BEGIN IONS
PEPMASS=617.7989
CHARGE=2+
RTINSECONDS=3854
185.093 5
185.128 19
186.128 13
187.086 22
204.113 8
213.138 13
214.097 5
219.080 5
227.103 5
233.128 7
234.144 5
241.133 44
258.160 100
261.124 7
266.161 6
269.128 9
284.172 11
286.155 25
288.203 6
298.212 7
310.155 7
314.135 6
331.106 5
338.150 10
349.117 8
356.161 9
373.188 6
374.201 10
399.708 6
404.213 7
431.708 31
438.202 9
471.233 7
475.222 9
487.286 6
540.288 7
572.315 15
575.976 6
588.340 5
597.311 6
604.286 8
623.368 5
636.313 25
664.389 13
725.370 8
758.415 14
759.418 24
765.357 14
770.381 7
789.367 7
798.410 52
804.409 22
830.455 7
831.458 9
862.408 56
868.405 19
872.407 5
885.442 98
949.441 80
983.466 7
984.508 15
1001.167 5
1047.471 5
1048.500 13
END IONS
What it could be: {"WVSPESQM[+15.9949]VR": "high, 99%"}
PTMs: oxidation on M8 | Matched intensity: 54% | Protein match: 3-oxoacyl-(Acyl-carrier-protein) reductase, putative (CT1766, Q8KBM0) | Taxon: Chlorobaculum tepidum | Precursor neutral mass: 1233.583 Da | Residues whose order the peaks leave open: S6-R10
Peaks accounted for:
| m/z | ion |
|---|---|
| 258.16 | a2 |
| 885.44 | y8-CH4SO |
| 949.44 | y8 |
| 862.41 | y7 |
| 798.41 | y7-CH4SO |
| 431.71 | y7 2+ |
| 636.31 | y5 |
| 286.16 | b2 |
| 984.51 | y9-CH4SO |
| 572.32 | y5-CH4SO |
| 765.36 | y6 |
| 1048.50 | y9 |
| 475.22 | y8 2+ |
| 399.71 | y7-CH4SO 2+ |
| 314.14 | internal SPE |
| 373.19 | b3 |

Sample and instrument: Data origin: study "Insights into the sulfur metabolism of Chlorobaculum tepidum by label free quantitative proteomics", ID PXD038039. Sample source (organism): Chlorobaculum tepidum TLS. Sample details: material: whole cell lysate; time: 20 hours post incubation. The peptides result from digestion with trypsin. The spectra were recorded with HCD fragmentation.